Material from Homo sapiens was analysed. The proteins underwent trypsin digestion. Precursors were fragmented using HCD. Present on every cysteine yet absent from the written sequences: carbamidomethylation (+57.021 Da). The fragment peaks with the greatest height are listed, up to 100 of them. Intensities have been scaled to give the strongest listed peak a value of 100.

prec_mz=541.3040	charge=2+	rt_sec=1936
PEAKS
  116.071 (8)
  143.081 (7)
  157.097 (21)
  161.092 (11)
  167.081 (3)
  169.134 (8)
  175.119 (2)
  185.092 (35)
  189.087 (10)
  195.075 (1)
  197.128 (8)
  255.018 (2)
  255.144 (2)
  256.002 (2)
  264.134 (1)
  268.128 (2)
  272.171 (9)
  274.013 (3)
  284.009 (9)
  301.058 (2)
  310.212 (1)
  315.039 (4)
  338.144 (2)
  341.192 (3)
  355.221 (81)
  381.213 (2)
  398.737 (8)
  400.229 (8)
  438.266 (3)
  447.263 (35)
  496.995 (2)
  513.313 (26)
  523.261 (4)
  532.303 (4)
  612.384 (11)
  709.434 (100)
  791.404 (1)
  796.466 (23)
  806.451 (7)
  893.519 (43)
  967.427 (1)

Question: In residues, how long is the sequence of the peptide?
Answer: Peptide length = 10 residues.

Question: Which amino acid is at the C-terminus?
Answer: Arginine, R.

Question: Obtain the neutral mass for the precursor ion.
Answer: The expression (m/z − 1.00728) × 2 evaluates to 1080.593 Da.

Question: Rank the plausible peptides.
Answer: STPSPVLQPR
Confidence: confident, 99%

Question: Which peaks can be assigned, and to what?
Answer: [(175.119, "y1+"), (272.171, "y2+"), (400.229, "y3+"), (513.313, "y4+"), (612.384, "y5+"), (709.434, "y6+"), (355.221, "y6++"), (796.466, "y7+"), (398.737, "y7++"), (893.519, "y8+"), (447.263, "y8++"), (189.087, "b2+"), (255.144, "y2-NH3+"), (268.128, "b3-H2O+"), (161.092, "a2+"), (532.303, "precursor-H2O++"), (157.097, "internal PS-CO"), (167.081, "internal PS-H2O"), (169.134, "internal PV-CO"), (185.092, "internal PS"), (197.128, "internal PV"), (310.212, "internal PVL"), (381.213, "internal PSPV")]